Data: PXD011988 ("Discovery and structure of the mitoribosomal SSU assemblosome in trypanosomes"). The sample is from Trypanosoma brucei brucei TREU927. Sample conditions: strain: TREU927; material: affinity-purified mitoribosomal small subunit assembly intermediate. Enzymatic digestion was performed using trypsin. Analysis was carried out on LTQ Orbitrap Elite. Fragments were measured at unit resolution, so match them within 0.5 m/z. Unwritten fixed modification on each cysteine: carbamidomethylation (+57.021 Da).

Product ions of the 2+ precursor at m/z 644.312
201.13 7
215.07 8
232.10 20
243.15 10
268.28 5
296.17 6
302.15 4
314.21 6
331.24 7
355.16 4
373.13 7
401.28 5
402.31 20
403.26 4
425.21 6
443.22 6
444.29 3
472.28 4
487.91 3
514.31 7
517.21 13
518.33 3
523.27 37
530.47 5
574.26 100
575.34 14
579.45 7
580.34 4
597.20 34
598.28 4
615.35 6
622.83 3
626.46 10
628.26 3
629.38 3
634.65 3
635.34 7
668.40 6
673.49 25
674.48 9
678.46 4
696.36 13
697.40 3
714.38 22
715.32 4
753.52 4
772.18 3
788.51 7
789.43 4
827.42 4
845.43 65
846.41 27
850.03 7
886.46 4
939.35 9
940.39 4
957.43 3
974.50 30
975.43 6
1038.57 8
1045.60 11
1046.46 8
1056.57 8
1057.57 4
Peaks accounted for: 232.10: y2; 331.24: y3; 402.31: y4; 517.21: y5; 574.26: y6; 673.49: y7; 788.51: y8; 845.43: y9; 974.50: y10; 487.91: y10^2+; 1045.60: y11; 523.27: y11^2+; 243.15: b2; 443.22: b4; 615.35: b6; 714.38: b7; 886.46: b9; 1056.57: b11; 827.42: y9-H2O; 296.17: b3-H2O; 425.21: b4-H2O; 597.20: b6-H2O; 696.36: b7-H2O; 939.35: b10-H2O; 1038.57: b11-H2O; 472.28: a5; 635.34: prec-H2O^2+; 403.26: y4 13C; 518.33: y5 13C; 575.34: y6 13C; 598.28: b6-H2O 13C; 674.48: y7 13C; 697.40: b7-H2O 13C; 715.32: b7 13C; 789.43: y8 13C; 846.41: y9 13C; 940.39: b10-H2O 13C; 975.43: y10 13C; 1046.46: y11 13C; 1057.57: b11 13C
Sequence: ELAEGDVGDAVGR
Probability correct: 0.99
Alternatives: nothing close
Elemental formula: C52H86N16O22; Share of listed intensity explained: 83%; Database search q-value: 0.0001; From protein: Uncharacterized protein (Tb11.47.0024, Q387C7); Residues: 419-431; Observed mass: 1286.609 Da; Order taken from the database: E1-L2, G12-R13